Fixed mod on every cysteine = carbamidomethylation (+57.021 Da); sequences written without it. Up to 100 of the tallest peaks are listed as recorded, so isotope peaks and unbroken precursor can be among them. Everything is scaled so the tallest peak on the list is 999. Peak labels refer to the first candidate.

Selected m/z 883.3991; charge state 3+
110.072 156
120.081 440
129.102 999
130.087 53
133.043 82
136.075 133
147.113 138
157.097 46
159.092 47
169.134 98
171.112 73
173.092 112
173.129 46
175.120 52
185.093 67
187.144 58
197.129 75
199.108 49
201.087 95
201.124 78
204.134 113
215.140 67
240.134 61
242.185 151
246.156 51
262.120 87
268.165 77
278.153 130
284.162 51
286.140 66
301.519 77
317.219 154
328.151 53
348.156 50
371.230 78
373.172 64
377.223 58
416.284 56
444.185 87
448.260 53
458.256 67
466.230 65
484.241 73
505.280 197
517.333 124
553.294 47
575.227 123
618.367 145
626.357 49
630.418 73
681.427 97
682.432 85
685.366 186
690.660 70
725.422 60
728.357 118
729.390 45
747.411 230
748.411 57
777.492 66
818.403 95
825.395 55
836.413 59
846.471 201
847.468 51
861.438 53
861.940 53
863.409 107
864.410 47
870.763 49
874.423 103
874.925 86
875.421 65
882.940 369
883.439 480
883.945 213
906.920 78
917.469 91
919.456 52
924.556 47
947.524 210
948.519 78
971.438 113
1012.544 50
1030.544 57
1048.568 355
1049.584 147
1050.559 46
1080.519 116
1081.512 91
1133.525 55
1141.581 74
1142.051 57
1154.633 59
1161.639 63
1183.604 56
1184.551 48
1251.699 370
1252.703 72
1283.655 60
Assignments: 147.11 [y1], 278.15 [y2], 377.22 [y3], 448.26 [y4], 505.28 [y5], 618.37 [y6], 747.41 [y7], 846.47 [y8], 947.52 [y9], 1048.57 [y10], 1161.64 [y11], 201.09 [b2], 348.16 [b3], 129.10 [y1-H2O], 130.09 [y1-NH3], 729.39 [y7-H2O], 1030.54 [y10-H2O], 444.19 [b4-H2O], 575.23 [b5-H2O], 173.09 [a2], 120.08 [imm. F], 133.04 [imm. C(cam)], 748.41 [y7+i], 847.47 [y8+i]
Proposed sequence: EAFNMFDKDGDGCITTVELGAVMK
Conf.: 0.90
Molecular formula: C113H178N28O39S3
Precursor mass error: -8.1 ppm
Bonds covered: 13 of 23
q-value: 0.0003
Neutral mass: 2647.175 Da

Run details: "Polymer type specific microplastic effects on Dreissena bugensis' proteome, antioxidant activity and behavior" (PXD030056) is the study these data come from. Sampled organism(s): Dreissena rostriformis bugensis. The sample: material: digestive gland. Proteins were subjected to digestion with trypsin. Instrument = Q Exactive HF-X.